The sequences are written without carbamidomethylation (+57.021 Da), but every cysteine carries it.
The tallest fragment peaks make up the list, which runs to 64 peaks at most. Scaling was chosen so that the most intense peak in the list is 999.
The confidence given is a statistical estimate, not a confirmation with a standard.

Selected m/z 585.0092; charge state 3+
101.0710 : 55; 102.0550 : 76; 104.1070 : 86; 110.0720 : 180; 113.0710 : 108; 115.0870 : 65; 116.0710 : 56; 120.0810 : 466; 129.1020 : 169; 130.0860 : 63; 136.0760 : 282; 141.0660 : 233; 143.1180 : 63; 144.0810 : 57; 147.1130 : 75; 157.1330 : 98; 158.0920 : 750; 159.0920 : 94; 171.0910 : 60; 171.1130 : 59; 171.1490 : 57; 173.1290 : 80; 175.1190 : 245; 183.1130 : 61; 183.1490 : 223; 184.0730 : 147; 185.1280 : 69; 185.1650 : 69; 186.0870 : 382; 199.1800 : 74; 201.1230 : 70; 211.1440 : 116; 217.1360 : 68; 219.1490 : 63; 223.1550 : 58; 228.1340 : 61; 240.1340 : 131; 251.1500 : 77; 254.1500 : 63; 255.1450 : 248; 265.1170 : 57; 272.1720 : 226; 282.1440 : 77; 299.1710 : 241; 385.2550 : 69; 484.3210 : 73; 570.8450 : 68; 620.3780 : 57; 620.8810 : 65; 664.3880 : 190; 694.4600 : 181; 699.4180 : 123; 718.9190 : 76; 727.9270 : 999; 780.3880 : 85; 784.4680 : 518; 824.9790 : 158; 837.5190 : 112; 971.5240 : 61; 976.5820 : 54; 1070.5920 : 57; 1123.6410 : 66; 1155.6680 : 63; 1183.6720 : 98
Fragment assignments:
m/z 175.1190: y1 +R
m/z 272.1720: y2 +P
m/z 385.2550: y3 +I
m/z 484.3210: y4 +V
m/z 694.4600: y6 +PI
m/z 837.5190: y7 +E(me)
m/z 570.8450: y9 2+ +FR
m/z 620.3780: y10 2+ +V
m/z 699.4180: y12 2+ +GT
m/z 727.9270: y13 2+ +G
m/z 784.4680: y14 2+ +L
m/z 186.0870: b2 +NA
m/z 299.1710: b3 +L
m/z 255.1450: y2-NH3
m/z 718.9190: y13-H2O 2+
m/z 282.1440: b3-NH3
m/z 158.0920: a2
m/z 143.1180: internal LG-CO
m/z 157.1330: internal AL-CO
m/z 171.1130: internal LG
m/z 173.1290: internal TV-CO
m/z 183.1130: internal TV-H2O
m/z 183.1490: internal PI-CO
m/z 185.1280: internal AL
m/z 201.1230: internal TV
m/z 211.1440: internal PI
m/z 228.1340: internal LGG
m/z 120.0810: immonium F
m/z 620.8810: y10 2+ M+1
Shortlist:
  NALGGTVFRE(me)PIVIPR (0.80)
  NALGGTVFR(me)EPIVIPR (0.05)
The peaks do not settle the modification site.
Neutral mass: 1752.006 Da

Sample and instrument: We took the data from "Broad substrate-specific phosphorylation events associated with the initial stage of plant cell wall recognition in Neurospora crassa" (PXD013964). Sample: Neurospora crassa. Recorded for this sample: strain: FGSC 2489; genotype: wild type; medium: Vogel's salts, pre-grown on 2% sucrose; treatment: glucomannodextrins; dose: 2 mM; time: 2 minute. The peptides come from proteins digested with trypsin. Acquisition instrument: Q Exactive.